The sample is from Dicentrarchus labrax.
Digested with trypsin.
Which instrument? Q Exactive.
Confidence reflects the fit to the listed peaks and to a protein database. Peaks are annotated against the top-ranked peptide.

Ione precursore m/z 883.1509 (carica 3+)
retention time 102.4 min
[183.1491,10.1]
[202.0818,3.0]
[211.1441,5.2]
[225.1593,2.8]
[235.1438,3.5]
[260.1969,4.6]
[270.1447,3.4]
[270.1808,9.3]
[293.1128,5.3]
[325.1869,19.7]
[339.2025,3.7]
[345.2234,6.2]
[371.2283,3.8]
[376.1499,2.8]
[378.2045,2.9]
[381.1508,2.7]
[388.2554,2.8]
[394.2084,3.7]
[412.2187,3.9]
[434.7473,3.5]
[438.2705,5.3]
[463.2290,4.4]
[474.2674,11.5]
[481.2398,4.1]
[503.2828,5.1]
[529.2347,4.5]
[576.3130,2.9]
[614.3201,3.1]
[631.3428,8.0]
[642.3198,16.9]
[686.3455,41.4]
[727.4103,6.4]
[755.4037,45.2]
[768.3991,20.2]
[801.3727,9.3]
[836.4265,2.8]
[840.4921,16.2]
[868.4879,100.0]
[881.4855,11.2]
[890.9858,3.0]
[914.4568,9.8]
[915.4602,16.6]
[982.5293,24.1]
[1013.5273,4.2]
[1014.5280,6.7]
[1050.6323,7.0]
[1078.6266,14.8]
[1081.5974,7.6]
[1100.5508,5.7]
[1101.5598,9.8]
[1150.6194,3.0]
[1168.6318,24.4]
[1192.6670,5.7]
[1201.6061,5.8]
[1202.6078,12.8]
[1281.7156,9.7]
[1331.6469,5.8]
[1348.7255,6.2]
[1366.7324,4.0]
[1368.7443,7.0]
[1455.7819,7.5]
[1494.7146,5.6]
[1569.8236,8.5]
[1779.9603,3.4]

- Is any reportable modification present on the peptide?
  No, none.

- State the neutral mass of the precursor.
  The m/z less the proton mass (1.00728), all multiplied by 3, is 2646.431 Da.

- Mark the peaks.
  {"868.49": "b7", "755.40": "b6", "1168.63": "y10", "982.53": "y8", "768.40": "y6", "325.19": "internal PIN", "642.32": "b5", "840.49": "a7", "1078.63": "b9", "474.27": "b8-H2O²⁺", "881.49": "y7", "183.15": "internal LP-CO", "1281.72": "y11", "1569.82": "y14", "631.34": "y5", "1081.60": "y9", "1455.78": "y13", "1050.63": "a9", "1368.74": "y12", "727.41": "a6", "1348.73": "b12-H2O", "1192.67": "b10", "438.27": "internal LPIN", "211.14": "internal LP", "503.28": "y4", "260.20": "y2", "529.23": "b4", "1366.73": "b12", "412.22": "internal PINS", "371.23": "y3-NH3", "434.75": "b7²⁺", "1779.96": "y16", "614.32": "y5-NH3", "1150.62": "y10-H2O", "202.08": "internal NS", "378.20": "b6²⁺", "388.26": "y3", "381.15": "internal HQD"}

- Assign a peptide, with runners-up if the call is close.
  RNEELILPINSSLSVTLHQDQLK
How sure: very strong